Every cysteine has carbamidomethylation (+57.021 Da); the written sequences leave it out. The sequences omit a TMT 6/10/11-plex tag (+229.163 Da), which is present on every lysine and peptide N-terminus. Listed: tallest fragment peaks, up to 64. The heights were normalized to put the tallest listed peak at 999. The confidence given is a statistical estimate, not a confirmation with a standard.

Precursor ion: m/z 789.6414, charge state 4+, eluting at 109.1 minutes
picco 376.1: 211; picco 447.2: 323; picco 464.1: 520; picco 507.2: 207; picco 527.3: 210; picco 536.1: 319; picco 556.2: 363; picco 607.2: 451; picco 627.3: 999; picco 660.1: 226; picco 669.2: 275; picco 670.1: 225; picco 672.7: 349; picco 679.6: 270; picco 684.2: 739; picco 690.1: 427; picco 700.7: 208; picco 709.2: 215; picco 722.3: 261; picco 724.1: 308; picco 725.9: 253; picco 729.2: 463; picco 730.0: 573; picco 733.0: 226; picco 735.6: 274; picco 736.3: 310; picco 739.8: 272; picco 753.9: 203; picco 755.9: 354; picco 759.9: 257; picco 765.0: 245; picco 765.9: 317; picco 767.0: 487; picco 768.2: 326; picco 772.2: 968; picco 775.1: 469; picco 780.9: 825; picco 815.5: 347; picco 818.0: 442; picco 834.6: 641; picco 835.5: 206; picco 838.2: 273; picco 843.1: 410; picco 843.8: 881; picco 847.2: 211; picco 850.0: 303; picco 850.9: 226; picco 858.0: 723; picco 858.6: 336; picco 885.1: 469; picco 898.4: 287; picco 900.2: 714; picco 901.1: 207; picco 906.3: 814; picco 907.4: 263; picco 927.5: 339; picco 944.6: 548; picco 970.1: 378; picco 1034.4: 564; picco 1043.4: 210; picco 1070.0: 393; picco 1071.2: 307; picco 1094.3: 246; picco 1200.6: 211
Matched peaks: 464.1: y4; 507.2: y8++; 556.2: b3; 669.2: b4; 735.6: y13++; 755.9: y6; 843.1: b13++; 850.0: y15++; 885.1: y7; 900.2: b14++; 906.3: y16++; 970.1: b7; 1070.0: y9; 1071.2: y9 M+1; 1200.6: b20++
Proposed peptides:
- QVVIDGETCLLDILDTAGQEEYSAMR [0.99]
Formula: C131[13C]4H220N33[15N]O48S2
Mass error: -0.0 ppm
Intensity explained: 24%
Cleavages seen: 12 of 25
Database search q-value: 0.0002
Precursor neutral mass: 3154.536 Da
Residues whose order the peaks leave open: Q1-V3, D5-E7, T8-L10, D12-I13, D15-A17, E21-Y22, S23-R26

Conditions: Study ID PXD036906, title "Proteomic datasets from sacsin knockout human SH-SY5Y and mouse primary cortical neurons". The sample was obtained from Mus musculus. enzyme=trypsin. MS/MS fragmentation: CID. Fragment tolerance: 0.5 m/z.